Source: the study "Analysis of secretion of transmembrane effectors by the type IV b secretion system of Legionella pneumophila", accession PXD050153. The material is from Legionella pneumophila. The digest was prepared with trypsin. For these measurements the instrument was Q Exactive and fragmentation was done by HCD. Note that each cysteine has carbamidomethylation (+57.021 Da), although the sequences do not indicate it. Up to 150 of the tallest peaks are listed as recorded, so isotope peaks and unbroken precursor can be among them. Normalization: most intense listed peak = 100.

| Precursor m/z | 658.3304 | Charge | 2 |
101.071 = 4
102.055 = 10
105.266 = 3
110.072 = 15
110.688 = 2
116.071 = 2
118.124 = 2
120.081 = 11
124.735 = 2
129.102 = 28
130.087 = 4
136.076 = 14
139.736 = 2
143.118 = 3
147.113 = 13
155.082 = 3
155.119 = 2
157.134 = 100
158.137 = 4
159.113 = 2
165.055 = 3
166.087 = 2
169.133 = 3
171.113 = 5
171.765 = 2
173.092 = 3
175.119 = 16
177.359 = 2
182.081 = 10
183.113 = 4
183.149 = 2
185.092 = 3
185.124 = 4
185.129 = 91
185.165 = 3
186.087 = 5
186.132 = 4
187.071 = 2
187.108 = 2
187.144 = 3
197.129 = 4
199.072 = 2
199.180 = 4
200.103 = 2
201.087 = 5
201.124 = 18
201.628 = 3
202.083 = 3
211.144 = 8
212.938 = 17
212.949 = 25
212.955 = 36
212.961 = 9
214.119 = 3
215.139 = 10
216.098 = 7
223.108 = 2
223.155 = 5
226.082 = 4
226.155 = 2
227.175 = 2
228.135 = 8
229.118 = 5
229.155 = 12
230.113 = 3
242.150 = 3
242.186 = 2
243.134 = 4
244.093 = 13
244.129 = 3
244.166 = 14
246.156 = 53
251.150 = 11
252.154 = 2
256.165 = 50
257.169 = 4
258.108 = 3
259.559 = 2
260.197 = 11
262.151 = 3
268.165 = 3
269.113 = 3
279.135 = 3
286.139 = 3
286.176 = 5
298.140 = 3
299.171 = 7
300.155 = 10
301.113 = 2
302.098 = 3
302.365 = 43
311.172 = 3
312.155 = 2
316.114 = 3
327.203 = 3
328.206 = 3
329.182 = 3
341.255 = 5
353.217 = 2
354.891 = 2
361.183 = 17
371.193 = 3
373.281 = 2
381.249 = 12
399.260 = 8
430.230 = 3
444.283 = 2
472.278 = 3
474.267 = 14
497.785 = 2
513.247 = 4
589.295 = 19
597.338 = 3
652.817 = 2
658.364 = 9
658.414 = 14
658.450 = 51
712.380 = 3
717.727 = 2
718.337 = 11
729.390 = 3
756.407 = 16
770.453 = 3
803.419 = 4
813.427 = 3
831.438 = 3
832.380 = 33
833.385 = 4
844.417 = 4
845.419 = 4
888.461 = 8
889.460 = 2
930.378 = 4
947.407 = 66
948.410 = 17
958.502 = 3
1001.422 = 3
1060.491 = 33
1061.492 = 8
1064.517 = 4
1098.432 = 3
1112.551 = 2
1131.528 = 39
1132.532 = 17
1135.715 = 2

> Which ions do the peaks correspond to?
175.119 [y(1) +R]; 246.156 [y(2) +A]; 361.183 [y(3) +D]; 474.267 [y(4) +I]; 589.295 [y(5) +D]; 718.337 [y(6) +E]; 832.380 [y(7) +N]; 947.407 [y(8) +D]; 1060.491 [y(9) +L]; 1131.528 [y(10) +A]; 185.129 [b(2) +AL]; 256.165 [b(3) +A]; 930.378 [y(8)-17]; 157.134 [a(2)]; 187.071 [DA internal]; 201.124 [LD-28 internal]; 216.098 [NE-28 internal]; 226.082 [NE-18 internal]; 229.118 [LD internal]; 244.093 [NE internal]; 300.155 [ALD internal]; 102.055 [imm E]; 158.137 [a(2) M+1]; 186.132 [b(2) M+1]; 257.169 [b(3) M+1]; 833.385 [y(7) M+1]; 948.410 [y(8) M+1]; 1061.492 [y(9) M+1]; 1132.532 [y(10) M+1]

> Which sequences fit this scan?
ALALDNEDIDAR
Probability: 99%

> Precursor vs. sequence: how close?
By calculation the m/z is 658.3281, which means an error of +3.6 ppm.